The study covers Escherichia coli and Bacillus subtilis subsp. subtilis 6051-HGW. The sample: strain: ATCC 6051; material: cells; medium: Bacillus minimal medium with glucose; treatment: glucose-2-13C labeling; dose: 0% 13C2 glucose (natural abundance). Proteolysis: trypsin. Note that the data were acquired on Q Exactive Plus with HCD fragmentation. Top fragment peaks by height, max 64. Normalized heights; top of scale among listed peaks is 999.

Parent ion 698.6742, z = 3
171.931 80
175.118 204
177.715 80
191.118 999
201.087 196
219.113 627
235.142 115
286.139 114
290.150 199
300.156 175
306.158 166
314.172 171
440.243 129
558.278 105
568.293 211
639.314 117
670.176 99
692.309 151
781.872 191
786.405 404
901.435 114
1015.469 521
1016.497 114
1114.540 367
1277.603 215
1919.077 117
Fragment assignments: 191.118 a_2; 219.113 b_2; 1015.469 y_9; 786.405 y_7; 1114.540 y_10; 1277.603 y_11; 568.293 y_5; 175.118 y_1; 290.150 b_3; 201.087 int(AE); 781.872 y_14 2+; 300.156 int(LAD); 314.172 int(AEL); 440.243 y_3; 639.314 y_11 2+; 901.435 y_8; 286.139 int(ADV)
Best candidate: AFAELADVYVNDAFGAAH(+57.02)R
Confidence in the match: 70%
Precursor neutral mass: 2093.001 Da